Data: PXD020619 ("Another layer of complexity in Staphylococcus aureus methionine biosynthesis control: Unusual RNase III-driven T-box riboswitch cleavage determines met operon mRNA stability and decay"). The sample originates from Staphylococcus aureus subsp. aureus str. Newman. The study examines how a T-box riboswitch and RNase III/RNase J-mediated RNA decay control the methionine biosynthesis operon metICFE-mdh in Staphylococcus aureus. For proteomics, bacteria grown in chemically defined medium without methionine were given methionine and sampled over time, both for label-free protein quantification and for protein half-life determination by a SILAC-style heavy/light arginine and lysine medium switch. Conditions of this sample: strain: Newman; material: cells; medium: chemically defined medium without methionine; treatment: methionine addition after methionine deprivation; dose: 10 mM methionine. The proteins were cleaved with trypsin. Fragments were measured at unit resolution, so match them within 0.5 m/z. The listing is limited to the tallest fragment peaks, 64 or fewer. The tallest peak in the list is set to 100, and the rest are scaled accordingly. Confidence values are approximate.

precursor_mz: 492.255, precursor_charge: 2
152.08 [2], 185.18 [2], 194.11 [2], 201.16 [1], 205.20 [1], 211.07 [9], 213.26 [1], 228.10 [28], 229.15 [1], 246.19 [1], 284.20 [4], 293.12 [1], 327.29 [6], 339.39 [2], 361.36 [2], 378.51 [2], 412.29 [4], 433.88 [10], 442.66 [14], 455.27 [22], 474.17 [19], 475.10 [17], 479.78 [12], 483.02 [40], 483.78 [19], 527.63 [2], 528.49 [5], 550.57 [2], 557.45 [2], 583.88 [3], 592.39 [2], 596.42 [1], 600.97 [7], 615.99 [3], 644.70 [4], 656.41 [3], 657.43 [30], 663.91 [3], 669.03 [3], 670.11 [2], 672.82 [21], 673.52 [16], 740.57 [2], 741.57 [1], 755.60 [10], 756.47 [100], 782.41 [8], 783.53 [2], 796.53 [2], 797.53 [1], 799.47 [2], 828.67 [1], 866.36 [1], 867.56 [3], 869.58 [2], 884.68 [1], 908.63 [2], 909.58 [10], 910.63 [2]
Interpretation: VQVEDEVR[Label:13C(6)15N(4)] (confident)
Calculated monoisotopic mass: 982.4959 Da
Bonds covered: 5 of 7
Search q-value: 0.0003
Order taken from the database: D5-E6, V7-R8
Peak annotations: 211.07 b2-NH3 | 228.10 b2 | 284.20 y2 | 327.29 b3 | 433.88 y7-H2O^2 | 442.66 y7^2 | 483.02 prec-H2O^2 | 528.49 y4 | 657.43 y5 | 756.47 y6 | 782.41 b7-NH3 | 783.53 b7-NH3 isotope | 867.56 y7-NH3